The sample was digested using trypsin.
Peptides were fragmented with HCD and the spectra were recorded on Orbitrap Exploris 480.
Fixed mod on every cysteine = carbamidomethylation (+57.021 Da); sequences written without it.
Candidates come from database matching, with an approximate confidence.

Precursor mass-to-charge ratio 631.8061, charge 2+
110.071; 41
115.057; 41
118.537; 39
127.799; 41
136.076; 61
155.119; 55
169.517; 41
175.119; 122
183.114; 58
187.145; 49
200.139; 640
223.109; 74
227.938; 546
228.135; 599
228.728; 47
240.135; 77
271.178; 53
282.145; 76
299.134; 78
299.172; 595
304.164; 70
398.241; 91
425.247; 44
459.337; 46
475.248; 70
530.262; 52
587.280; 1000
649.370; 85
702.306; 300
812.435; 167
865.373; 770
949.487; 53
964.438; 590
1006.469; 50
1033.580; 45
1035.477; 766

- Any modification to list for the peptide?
  Yes. What should be reported: deamidation on Q10.

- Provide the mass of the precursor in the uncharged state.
  By the relation M = (m/z − 1.00728) × 2, M is 1261.598 Da.

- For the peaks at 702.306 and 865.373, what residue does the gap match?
  The peaks are 163.067 apart, matching tyrosine (Y) with residue mass 163.063.

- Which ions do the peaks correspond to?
  136.076 → immonium Y
175.119 → y1
200.139 → a2
228.135 → b2
271.178 → a3
282.145 → b3-NH3
299.172 → b3
304.164 → y2
398.241 → b4
530.262 → y4
587.280 → y5
702.306 → y6
865.373 → y7
964.438 → y8
1035.477 → y9

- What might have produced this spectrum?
  NLAVYDGPEQ[Deamidated]R
Match probability: 98%

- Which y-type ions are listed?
  y1, y2, y4, y5, y6, y7, y8 and y9.

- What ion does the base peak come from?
  Peak at m/z 587.280, assigned y5: the last 5 residues (GPEQR), charge 1+.

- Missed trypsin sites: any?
  Zero.